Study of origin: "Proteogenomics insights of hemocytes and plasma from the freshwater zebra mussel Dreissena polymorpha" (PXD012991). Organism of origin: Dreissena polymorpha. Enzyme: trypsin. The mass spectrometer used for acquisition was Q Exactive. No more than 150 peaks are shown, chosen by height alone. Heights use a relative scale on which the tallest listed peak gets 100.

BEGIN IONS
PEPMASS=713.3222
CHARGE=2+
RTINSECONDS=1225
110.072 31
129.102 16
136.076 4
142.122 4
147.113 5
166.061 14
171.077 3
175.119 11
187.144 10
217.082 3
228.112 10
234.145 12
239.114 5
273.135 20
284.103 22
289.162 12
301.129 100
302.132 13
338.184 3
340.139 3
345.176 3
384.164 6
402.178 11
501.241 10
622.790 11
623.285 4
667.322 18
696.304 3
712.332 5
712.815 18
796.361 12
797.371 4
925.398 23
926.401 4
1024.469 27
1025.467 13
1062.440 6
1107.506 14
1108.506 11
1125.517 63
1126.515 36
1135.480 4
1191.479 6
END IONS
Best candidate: YHTVEEGGNTYR
P(correct): 0.99
Elemental formula: C61H88N18O22
Monoisotopic mass: 1424.6321 Da
Intensity explained: 73%
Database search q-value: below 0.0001
Protein's organism: Dreissena polymorpha
Observed mass: 1424.630 Da
What each peak is: 175.12 [y1]; 338.18 [y2]; 667.32 [y6]; 796.36 [y7]; 925.40 [y8]; 1024.47 [y9]; 1125.52 [y10]; 301.13 [b2]; 402.18 [b3]; 501.24 [b4]; 1107.51 [y10-H2O]; 622.79 [y11-H2O 2+]; 384.16 [b3-H2O]; 273.14 [a2]; 239.11 [int. HT]; 110.07 [imm H]; 136.08 [imm Y]; 302.13 [b2 isotope]; 797.37 [y7 isotope]; 926.40 [y8 isotope]; 1025.47 [y9 isotope]; 1108.51 [y10-H2O isotope]; 1126.52 [y10 isotope]